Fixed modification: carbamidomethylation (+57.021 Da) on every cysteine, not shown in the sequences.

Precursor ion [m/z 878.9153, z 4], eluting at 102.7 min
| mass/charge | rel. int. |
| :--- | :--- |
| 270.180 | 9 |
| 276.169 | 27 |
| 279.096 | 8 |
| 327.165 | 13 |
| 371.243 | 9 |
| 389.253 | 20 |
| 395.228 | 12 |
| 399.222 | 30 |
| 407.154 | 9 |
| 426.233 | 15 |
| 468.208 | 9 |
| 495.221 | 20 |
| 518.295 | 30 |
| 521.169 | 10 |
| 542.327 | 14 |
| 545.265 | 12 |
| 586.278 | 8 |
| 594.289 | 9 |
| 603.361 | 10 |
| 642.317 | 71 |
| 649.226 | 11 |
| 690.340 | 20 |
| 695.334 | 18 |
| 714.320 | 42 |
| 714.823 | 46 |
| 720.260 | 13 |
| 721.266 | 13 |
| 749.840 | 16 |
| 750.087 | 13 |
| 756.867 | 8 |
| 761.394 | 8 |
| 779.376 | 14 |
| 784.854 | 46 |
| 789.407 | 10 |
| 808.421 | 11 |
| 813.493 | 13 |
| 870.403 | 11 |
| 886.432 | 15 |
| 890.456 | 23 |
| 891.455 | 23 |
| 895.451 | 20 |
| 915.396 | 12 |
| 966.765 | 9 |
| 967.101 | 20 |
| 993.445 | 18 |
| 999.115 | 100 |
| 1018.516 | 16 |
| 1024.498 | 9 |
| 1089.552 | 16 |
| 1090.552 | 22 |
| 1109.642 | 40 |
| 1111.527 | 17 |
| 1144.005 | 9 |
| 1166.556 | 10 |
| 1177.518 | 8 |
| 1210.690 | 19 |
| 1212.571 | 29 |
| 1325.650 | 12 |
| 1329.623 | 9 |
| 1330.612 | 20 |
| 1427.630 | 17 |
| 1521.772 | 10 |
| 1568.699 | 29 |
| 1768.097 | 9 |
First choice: FKLEPPTGDELPSRDFDPGQDTYQHPPSEGR 0.90
Mods: none; Elemental formula: C154H226N42O53; Monoisotopic mass: 3511.6280 Da; Explained intensity: 34%; Backbone bonds with an ion: 9 of 30; Protein's organism: Sparus aurata; Observed mass: 3511.632 Da; Order not shown by the fragments: F1-K2, P6-D17, P18-D21, T22-Q24, P27-R31
Fragment ions:
276.169,b2
371.243,b3-H2O
389.253,b3
468.208,internal PPTGD
518.295,b4
545.265,y5
586.278,y10^2+
642.317,y6
779.376,y7
784.854,y14^2+
966.765,y26^3+
967.101,y26^3+ isotope
999.115,y27^3+
1568.699,y14

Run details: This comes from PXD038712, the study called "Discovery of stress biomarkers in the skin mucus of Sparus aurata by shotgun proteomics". In terms of species, the sample is from Sparus aurata. Cleaved with trypsin. Tandem mass spectra were obtained on Q Exactive.